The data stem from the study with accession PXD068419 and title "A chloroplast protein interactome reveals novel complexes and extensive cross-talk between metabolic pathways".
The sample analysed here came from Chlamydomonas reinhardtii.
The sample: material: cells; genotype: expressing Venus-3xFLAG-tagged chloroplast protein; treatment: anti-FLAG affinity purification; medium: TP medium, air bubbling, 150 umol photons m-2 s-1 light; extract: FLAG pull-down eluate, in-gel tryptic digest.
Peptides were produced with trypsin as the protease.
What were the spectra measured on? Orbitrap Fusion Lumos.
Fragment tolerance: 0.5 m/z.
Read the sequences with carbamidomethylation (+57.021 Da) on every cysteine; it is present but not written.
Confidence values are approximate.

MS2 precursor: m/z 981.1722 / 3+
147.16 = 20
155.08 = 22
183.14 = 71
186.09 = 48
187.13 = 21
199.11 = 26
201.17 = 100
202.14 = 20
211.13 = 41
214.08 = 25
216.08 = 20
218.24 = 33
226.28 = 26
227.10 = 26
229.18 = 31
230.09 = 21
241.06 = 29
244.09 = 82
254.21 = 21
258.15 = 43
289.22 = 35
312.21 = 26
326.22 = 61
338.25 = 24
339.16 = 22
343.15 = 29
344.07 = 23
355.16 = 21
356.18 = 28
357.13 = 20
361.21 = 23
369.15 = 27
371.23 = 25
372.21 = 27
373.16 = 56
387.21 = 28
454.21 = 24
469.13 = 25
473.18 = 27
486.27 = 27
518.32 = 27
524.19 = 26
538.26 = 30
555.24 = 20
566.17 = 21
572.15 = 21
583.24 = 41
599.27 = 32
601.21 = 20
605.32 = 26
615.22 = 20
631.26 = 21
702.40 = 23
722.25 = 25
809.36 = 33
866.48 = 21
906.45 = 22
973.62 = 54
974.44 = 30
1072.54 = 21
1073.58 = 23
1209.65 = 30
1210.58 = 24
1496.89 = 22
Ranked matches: {"EVDQEVESSETVLSSIHVTGLALGTAAAK": "high, 90%"}
PTMs: none; Chemical formula: C125H209N33O48; Monoisotopic mass: 2940.4928 Da; Intensity explained: 34%; Bond coverage: 11 of 28; Species: Chlamydomonas reinhardtii; Neutral mass: 2940.495 Da
Fragment ions: 147.16 is y1 | 201.17 is a2 | 211.13 is b2-H2O | 218.24 is y2 | 229.18 is b2 | 289.22 is y3 | 326.22 is b3-H2O | 454.21 is b4-H2O | 518.32 is y6 | 583.24 is b5-H2O | 601.21 is b5 | 605.32 is y13^2+ | 702.40 is y8 | 973.62 is y11 | 974.44 is y11 13C | 1072.54 is y12 | 1209.65 is y13 | 1210.58 is y13 13C | 1496.89 is y16